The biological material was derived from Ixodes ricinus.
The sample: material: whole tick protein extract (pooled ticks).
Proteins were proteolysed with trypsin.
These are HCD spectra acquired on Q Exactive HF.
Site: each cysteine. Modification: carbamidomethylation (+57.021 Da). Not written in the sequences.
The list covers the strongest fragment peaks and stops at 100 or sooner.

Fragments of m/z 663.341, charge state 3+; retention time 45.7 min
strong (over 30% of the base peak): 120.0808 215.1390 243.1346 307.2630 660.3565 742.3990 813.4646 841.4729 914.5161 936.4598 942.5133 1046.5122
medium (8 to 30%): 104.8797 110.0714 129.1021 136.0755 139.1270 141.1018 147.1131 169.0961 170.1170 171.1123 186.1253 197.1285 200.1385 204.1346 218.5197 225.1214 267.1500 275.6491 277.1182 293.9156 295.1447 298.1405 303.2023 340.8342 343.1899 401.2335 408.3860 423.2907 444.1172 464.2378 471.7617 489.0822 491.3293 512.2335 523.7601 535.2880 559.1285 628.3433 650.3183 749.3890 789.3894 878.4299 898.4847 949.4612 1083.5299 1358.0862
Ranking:
- RPFLNGGVTPAEVDTMVGK (0.90)
PTMs: none
Elemental formula: C87H142N24O27S
Theoretical neutral mass: 1987.0197 Da
Intensity explained: 44%
Backbone bonds with an ion: 13 of 18
Source protein: Putative blood meal-induced serine protease inhibitor (A0A147BWE2)
Protein positions: 203-221
Taxon: Ixodes ricinus
Observed mass: 1987.001 Da
Residues whose order the peaks leave open: R1-F3, L4-G6, T15-M16
Peak assignments:
  120.0808 imm(F)
  129.1021 y1-H2O
  147.1131 y1
  186.1253 y2-H2O
  204.1346 y2
  298.1405 PAE internal
  303.2023 y3
  343.1899 b6²⁺
  401.2335 b3
  471.7617 b9²⁺
  512.2335 PAEVD internal
  523.7601 y10²⁺
  535.2880 y5
  650.3183 y6
  742.3990 b7
  749.3890 y7
  841.4729 b8
  878.4299 y8
  914.5161 a9
  942.5133 b9
  949.4612 y9
  1046.5122 y10